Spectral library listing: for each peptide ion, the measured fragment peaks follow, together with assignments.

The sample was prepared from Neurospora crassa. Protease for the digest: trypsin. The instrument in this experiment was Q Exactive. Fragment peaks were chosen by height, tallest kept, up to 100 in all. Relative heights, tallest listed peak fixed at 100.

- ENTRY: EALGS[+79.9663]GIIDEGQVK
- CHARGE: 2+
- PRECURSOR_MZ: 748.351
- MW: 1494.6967
m/e;Rel. Int.;ion
101.071;17;imm. Q
102.055;24;a1
104.053;6;
110.072;28;
112.051;19;
112.087;9;
115.087;14;
116.071;10;
120.081;34;
127.087;9;
129.066;6;
129.102;100;y1-18
130.087;23;y1-17
136.062;42;
136.076;39;
141.102;14;
143.118;10;
147.113;26;y1
152.057;38;
155.081;26;
155.118;11;
157.098;6;
167.081;18;
169.098;17;
169.134;14;
171.113;18;
173.092;25;a2
173.128;28;
175.119;42;
181.097;10;
183.076;19;b2-18
183.150;10;
184.073;19;
185.092;17;
186.089;11;
187.108;13;
187.144;5;
195.077;6;
197.130;8;
199.107;18;
201.087;41;b2
201.122;18;
208.341;18;
211.145;5;
212.104;9;
212.140;11;
213.088;16;
215.140;10;
216.098;17;
226.119;13;
226.155;13;
227.104;11;
240.135;22;
241.082;10;
244.167;15;
245.077;10;
246.182;13;y2
262.153;10;
266.151;6;
269.160;21;
272.173;13;
278.116;6;
284.161;11;
292.130;10;
296.161;5;b3-18
297.156;21;
298.141;6;
300.119;19;
302.683;5;
302.723;7;
318.144;6;
346.162;15;
364.128;11;
369.250;15;
382.245;18;
385.211;11;
410.245;9;
413.204;15;
415.146;11;
427.148;6;
430.155;9;internal-DEGQ
431.263;19;y4
474.259;5;
479.226;15;
512.274;13;
529.234;5;
560.304;21;y5
564.317;10;
610.322;6;b7-98
675.328;31;y6
684.441;5;
690.353;15;
699.361;5;parent-98^2
699.874;12;
700.353;19;
788.417;36;y7
828.435;5;
886.456;12;
901.497;6;y8
1084.567;22;y11-98
$$$$
Probability: 90%

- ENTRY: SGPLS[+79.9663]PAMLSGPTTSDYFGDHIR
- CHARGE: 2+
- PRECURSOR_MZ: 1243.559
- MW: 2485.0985
m/e;Rel. Int.;ion
101.072;5;
102.055;4;
104.053;4;imm. M
110.072;14;imm. H
115.087;9;
120.081;38;imm. F
129.103;22;
136.076;10;imm. Y
139.087;5;
141.102;13;internal-PA-28
147.113;4;
155.081;5;internal-GP
167.081;19;
169.097;27;internal-PA
169.134;5;
175.119;58;y1
181.097;5;internal-PT-18
183.149;26;internal-PL-28
184.074;9;
197.128;4;
199.108;4;internal-PT
201.123;4;internal-LS
207.944;21;
210.124;4;
211.145;4;internal-PL
212.103;4;
217.138;4;
224.103;15;b3-18
226.119;11;
238.118;36;internal-GPT-18
240.137;4;
242.113;21;b3
256.128;4;internal-GPT
266.115;14;
272.173;12;
276.135;5;
280.166;24;
281.113;4;
282.146;4;
283.140;4;
288.204;14;y2
294.108;32;
300.139;14;internal-PAM
302.688;5;
302.728;4;
311.135;12;
325.188;4;
327.203;9;
336.096;8;internal-S[+79.9663]PA
337.189;11;b4-18
349.225;10;
369.162;14;
377.220;8;
379.197;15;
385.227;4;
387.170;4;
396.227;4;
406.205;4;
424.221;19;b5-98
425.263;100;y3
448.256;12;
482.246;12;
493.280;11;
503.262;4;
521.273;14;b6-98
539.272;4;
540.288;5;y4
574.296;15;
579.299;11;y5-18
580.292;9;y5-17
592.311;37;b7-98
597.308;25;y5
647.347;5;
679.274;4;
692.383;8;
695.353;4;
705.339;15;
723.352;32;b8-98
744.381;13;y6
818.422;13;
836.438;15;b9-98
905.461;9;
907.444;45;y7
1017.467;8;y19-98^2
1109.514;15;y9
1110.503;9;
1122.546;5;y21-98^2
1194.574;9;parent-98^2
1195.058;4;
1210.553;9;y10
1408.648;27;y12
1465.677;39;y13
1534.683;8;y14-18
1552.714;50;y14
1554.700;8;
1665.800;21;y15
1796.805;10;y16
1867.847;4;y17
1868.909;4;
1964.922;5;y18
$$$$
Probability: 98%

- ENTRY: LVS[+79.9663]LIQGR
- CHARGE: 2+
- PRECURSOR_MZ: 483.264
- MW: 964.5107
m/e;Rel. Int.;ion
101.071;9;imm. Q
102.055;8;
104.053;7;
110.072;38;
112.087;8;imm. R-17
115.087;7;
116.071;4;
120.081;84;
126.056;5;
127.087;4;
129.103;100;
130.087;36;
136.063;5;
136.076;52;
141.102;5;
143.118;5;
146.537;4;
147.113;43;
152.057;4;
153.102;16;
155.118;11;
158.093;8;y1-17
167.082;5;
169.097;7;
169.134;4;
171.113;6;
173.129;9;
175.119;31;y1
181.097;20;
183.113;11;
184.074;13;
185.165;67;a2
186.124;4;
187.144;10;
192.102;4;
198.124;16;
199.108;7;
201.124;7;
207.113;9;
211.107;5;
213.160;13;b2
215.140;4;
216.135;6;
220.109;4;
224.140;4;
226.120;3;
232.141;16;y2
237.136;8;
240.135;4;
242.151;5;
244.168;5;
249.134;9;
249.161;4;
252.135;6;
254.187;3;
256.129;5;
258.145;6;
266.158;4;
270.145;10;
276.172;6;
282.182;18;b3-98
284.169;6;
288.204;4;
292.228;4;
294.182;29;
296.197;6;
302.723;6;
304.129;4;
326.143;5;
329.150;16;
337.191;4;
339.167;12;
343.172;11;y3-17
357.177;5;
360.199;25;y3
367.270;10;
377.733;5;y7-98^2
385.213;18;
385.275;3;
393.251;4;
395.266;4;b4-98
438.238;15;
444.222;4;
466.240;3;
472.217;4;
473.284;27;y4
480.279;4;
551.321;4;
567.315;4;
586.369;17;y5
615.336;3;
653.364;4;
655.390;70;y6-98
673.393;11;
674.388;4;
680.399;5;
683.385;31;
749.420;7;
753.373;3;y6
754.459;24;y7-98
$$$$
Probability: 99%

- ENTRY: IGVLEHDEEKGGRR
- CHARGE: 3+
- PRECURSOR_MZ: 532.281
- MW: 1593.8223
m/e;Rel. Int.;ion
101.072;5;
102.056;6;imm. E
108.045;5;
110.072;81;imm. H
112.087;16;imm. R-17
120.081;35;
123.081;9;
129.102;100;
130.086;6;
130.452;3;
133.086;8;
136.040;9;
136.063;9;
136.076;7;
143.118;6;a2
147.114;6;
152.057;7;
157.110;4;y1-18
159.078;4;
169.098;5;
171.113;8;b2
173.130;4;
175.119;49;y1
184.075;5;
186.125;4;
201.124;14;
207.627;43;
215.139;5;
222.371;4;
225.043;6;
225.160;4;
227.104;4;
239.094;6;
244.168;4;
245.166;4;
270.184;5;b3
284.385;4;
288.202;5;
302.690;18;
344.105;5;
362.061;4;
362.185;4;
391.054;4;
412.046;71;
416.228;5;y7^2
432.993;4;
504.137;17;
542.271;20;y9^2
606.794;14;y10^2
663.336;18;y11^2
741.380;7;y13^2
741.880;19;
1046.984;5;
$$$$
Probability: 99%

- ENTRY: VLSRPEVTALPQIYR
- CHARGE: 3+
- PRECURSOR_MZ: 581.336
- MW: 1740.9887
m/e;Rel. Int.;ion
101.071;18;imm. Q
102.056;12;imm. E
104.054;12;
108.045;24;
110.072;97;
112.051;10;
112.087;19;imm. R-17
115.087;29;
120.081;68;
129.103;68;
130.087;16;
131.082;10;
136.062;21;
136.076;63;imm. Y
141.103;12;
143.118;13;
146.059;7;
147.113;28;
152.058;14;
155.082;10;
157.134;15;
158.093;20;y1-17
159.092;11;
167.082;15;
169.098;17;
169.134;9;
171.113;8;
173.129;11;
175.119;79;y1
183.114;6;
183.149;25;
184.074;35;
185.092;8;
185.165;26;a2
186.089;9;
187.109;10;
193.097;21;
197.129;14;
198.125;10;
199.108;10;
200.104;4;
200.140;11;
201.125;15;
211.144;18;
212.103;4;
213.160;11;b2
215.140;4;
218.151;4;
219.113;5;
226.119;41;
226.155;11;
227.102;9;
233.165;5;
235.120;15;
240.135;15;
249.160;4;
254.153;5;
255.144;17;
261.160;9;
272.171;9;
283.142;5;
302.681;11;
302.725;15;
305.162;10;
309.160;6;
311.174;10;
321.157;10;y2-17
326.176;4;
337.190;4;
338.184;10;y2
338.692;23;y5^2
339.200;18;
366.180;5;
374.209;4;
389.239;4;
442.276;5;
451.269;16;y3
505.102;4;
520.278;4;
553.326;5;
554.317;5;
562.305;10;y4-17
563.291;5;
564.313;11;
565.304;4;
579.328;15;y4
652.342;12;
676.379;100;y5
682.389;16;b6
765.425;21;y13^2
777.456;5;
781.464;6;b7
789.468;4;y6
822.461;5;
854.492;5;
864.495;10;b8-18
882.502;9;b8
925.547;26;a9
953.547;27;b9
1038.635;12;
$$$$
Probability: 99%